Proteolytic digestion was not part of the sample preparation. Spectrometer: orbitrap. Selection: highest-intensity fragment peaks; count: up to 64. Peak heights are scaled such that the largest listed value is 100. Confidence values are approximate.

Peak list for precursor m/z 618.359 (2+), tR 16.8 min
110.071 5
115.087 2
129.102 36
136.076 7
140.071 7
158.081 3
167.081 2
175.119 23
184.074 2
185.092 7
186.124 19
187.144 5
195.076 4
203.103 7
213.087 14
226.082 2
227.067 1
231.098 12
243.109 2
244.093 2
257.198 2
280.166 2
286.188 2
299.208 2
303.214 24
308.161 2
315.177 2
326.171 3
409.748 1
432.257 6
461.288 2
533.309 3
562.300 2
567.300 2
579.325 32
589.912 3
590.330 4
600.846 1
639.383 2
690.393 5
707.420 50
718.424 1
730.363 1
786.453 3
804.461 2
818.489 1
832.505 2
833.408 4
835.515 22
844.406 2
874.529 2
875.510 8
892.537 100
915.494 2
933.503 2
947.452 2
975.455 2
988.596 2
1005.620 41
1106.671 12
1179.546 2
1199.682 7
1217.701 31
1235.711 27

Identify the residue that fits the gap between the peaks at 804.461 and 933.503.
For a gap of 129.042, the match is glutamate (E), with residue mass 129.043.

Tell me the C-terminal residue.
Arginine [R].

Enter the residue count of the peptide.
10 residues long.

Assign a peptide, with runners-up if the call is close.
ETIGKKFEKR
Match confidence: 99%

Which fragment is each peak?
892.537 y7, 707.420 y5, 1005.620 y8, 579.325 y4, 1235.711 parent, 303.214 y2, 175.119 y1, 835.515 y6, 186.124 GK internal, 213.087 b2-H2O, 1106.671 y9, 231.098 b2, 875.510 y7-NH3, 203.103 a2, 432.257 y3, 690.393 y5-NH3, 326.171 b3-H2O, 533.309 KKFE internal, 786.453 b7-H2O, 639.383 b6-H2O, 874.529 y7-H2O, 286.188 y2-NH3, 562.300 y4-NH3, 988.596 y8-NH3, 299.208 IGK internal, 933.503 b8, 915.494 b8-H2O, 257.198 KK internal, 461.288 GKKF internal, 804.461 b7, 818.489 y6-NH3, 409.748 y6-NH3^2

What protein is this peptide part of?
X-ray repair cross-complementing protein 5 (XRCC5, P13010), residues 121 to 130.